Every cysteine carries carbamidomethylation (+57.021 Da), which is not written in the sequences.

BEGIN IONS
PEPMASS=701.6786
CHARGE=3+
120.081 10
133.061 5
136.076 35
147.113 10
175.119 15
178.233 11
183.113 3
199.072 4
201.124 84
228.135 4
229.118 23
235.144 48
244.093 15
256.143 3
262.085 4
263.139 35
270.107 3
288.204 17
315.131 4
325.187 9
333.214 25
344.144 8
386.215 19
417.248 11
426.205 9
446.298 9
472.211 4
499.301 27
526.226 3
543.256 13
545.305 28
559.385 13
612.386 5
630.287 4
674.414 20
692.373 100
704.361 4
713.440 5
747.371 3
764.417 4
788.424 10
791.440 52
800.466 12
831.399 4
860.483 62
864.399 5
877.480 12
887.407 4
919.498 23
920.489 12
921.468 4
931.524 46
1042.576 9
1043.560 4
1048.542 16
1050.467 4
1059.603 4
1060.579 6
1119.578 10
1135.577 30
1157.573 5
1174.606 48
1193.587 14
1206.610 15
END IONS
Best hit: YVYPLNM(+15.99)ASEQVFQELR
Estimated confidence: 0.99
Monoisotopic mass: 2102.0143 Da
Cleavages seen: 12 of 16
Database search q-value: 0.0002
Source protein: Uncharacterized protein LOC113508089 (LOC113508089, A0A7E5X397)
Organism: Trichoplusia ni
Neutral mass: 2102.014 Da
Explained peaks: y1+ (175.12), y2+ (288.20), y3+ (417.25), y4+ (545.31), y5+ (692.37), y6+ (791.44), y7+ (919.50), y8+ (1048.54), y9+ (1135.58), y10+ (1206.61), b2+ (263.14), b3+ (426.21), a2+ (235.14), int LN (228.14), int NM(+15.99) (262.09), int PLN (325.19), int PLNM(+15.99)A (543.26), int PLNM(+15.99)AS (630.29), Imm-F (120.08), Imm-Y (136.08)

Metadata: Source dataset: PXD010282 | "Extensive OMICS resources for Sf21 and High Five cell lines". Species listed for the study: Spodoptera frugiperda and Trichoplusia ni. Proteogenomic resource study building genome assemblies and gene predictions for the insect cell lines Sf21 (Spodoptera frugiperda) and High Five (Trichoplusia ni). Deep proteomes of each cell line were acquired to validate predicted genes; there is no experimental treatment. Sample conditions: strain: High Five; material: cells; extract: tryptic peptides, high pH reversed-phase prefractionated; method: MaxQuant Andromeda peak list, HCD FTMS. The peptides come from proteins digested with trypsin. Fragment peaks have been charge-reduced to 1+ wherever their charge could be determined.